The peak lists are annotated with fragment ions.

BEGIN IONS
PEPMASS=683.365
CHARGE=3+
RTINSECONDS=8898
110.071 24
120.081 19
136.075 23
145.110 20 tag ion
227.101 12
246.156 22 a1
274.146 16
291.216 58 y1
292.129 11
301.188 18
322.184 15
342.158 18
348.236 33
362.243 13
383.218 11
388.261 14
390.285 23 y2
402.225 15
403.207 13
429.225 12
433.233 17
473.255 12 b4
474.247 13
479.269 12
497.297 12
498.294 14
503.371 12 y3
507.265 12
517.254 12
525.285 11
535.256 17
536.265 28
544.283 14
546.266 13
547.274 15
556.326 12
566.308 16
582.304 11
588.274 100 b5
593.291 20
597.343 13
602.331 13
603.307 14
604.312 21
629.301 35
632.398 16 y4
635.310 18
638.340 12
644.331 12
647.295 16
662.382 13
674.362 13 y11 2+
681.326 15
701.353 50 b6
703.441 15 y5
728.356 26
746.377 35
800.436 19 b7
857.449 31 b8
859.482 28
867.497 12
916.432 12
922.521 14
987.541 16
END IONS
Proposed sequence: [+144.1021]-EAGADIVGMEDLAELVK[+144.1021]
Confidence: 0.99
Close rivals: nothing close
Elemental formula: C83[13C]6H150N20[15N]2O30S
Share of listed intensity explained: 32%
Cleavages seen: 10 of 16
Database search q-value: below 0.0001
Protein match: Large ribosomal subunit protein uL1 (rplA, B5ELW9)
Residues: 89-105
Taxon: Acidithiobacillus ferrooxidans
Residues the ladder does not order: E1-A4, M9-L12

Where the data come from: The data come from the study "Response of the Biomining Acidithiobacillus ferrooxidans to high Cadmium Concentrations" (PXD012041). The sample material stems from Acidithiobacillus ferrooxidans ATCC 53993. Conditions of this sample: strain: ATCC 53993; material: cells; itraq mix: control (114), adapted to 100 mM CdSO4 (115), 60 min shock in 75 mM CdSO4 (116). Protein cleavage by trypsin. Acquisition instrument: TripleTOF 5600.